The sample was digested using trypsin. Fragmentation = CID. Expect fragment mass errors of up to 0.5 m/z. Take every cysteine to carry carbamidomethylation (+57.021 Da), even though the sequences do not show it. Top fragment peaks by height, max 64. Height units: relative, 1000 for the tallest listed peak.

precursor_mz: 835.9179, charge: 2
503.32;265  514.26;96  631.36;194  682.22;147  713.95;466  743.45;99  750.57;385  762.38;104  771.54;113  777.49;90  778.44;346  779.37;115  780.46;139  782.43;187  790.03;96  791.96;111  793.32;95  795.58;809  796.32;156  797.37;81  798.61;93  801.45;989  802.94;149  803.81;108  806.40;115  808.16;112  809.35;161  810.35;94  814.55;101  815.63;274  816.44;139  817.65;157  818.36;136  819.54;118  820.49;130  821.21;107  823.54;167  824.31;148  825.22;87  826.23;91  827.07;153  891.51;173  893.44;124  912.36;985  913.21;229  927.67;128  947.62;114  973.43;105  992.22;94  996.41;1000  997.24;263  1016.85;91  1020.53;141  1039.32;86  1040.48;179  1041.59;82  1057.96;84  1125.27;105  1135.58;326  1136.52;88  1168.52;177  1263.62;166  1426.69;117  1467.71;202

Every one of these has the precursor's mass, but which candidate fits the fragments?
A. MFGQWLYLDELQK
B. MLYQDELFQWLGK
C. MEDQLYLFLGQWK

Option B, MLYQDELFQWLGK.

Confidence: 0.99
Peak labels:
503.32: y4+
631.36: y5+
713.95: y11++
762.38: b6-H2O+
778.44: y6+
779.37: y6+ isotope
780.46: b6+
827.07: precursor-H2O++
891.51: y7+
893.44: b7+
1020.53: y8+
1040.48: b8+
1041.59: b8+ isotope
1135.58: y9+
1136.52: y9+ isotope
1168.52: b9+
1263.62: y10+
1426.69: y11+
1467.71: b11+